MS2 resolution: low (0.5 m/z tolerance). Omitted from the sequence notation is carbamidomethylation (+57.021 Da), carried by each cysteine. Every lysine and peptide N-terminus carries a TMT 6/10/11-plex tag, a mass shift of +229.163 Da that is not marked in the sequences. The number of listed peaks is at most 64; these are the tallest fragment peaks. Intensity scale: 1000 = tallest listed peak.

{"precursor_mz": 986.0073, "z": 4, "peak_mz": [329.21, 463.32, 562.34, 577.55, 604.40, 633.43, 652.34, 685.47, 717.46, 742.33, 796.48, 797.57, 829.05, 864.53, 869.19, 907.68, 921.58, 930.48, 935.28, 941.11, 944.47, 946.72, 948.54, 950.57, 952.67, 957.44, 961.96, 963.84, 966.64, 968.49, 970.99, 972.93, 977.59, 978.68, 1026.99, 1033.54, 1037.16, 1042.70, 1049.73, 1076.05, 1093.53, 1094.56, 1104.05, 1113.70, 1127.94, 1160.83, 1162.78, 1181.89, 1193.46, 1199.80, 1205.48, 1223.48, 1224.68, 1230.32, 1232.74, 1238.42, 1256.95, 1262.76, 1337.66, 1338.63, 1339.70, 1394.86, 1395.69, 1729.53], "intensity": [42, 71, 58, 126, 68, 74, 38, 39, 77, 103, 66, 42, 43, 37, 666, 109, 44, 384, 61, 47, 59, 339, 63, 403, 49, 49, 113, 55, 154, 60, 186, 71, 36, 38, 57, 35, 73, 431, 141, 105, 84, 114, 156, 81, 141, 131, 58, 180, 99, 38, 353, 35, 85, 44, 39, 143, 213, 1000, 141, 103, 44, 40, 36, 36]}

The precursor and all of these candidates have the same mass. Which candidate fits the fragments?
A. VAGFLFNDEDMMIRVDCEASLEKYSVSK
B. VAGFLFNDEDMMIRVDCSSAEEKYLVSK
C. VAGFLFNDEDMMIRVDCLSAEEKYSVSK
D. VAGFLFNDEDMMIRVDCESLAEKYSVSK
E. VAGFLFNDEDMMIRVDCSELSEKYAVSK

VAGFLFNDEDMMIRVDCSELSEKYAVSK (E). Matched b and y fragment ions: 16 for A, 16 for B, 16 for C, 19 for D and 23 for E.

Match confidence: almost certain, 99%
Fragment annotation:
329.21: b1
463.32: y2
562.34: y3
577.55: y6²⁺
604.40: b4
633.43: y4
685.47: y8²⁺
717.46: b5
742.33: y9²⁺
796.48: y5
797.57: y5 iso1
864.53: b6
869.19: y18³⁺
930.48: y12²⁺
935.28: b14²⁺
950.57: y20³⁺ or a7
978.68: b7
1037.16: y14²⁺
1093.53: b8
1230.32: b19²⁺
1337.66: b10
1338.63: b10 iso1
1394.86: b22²⁺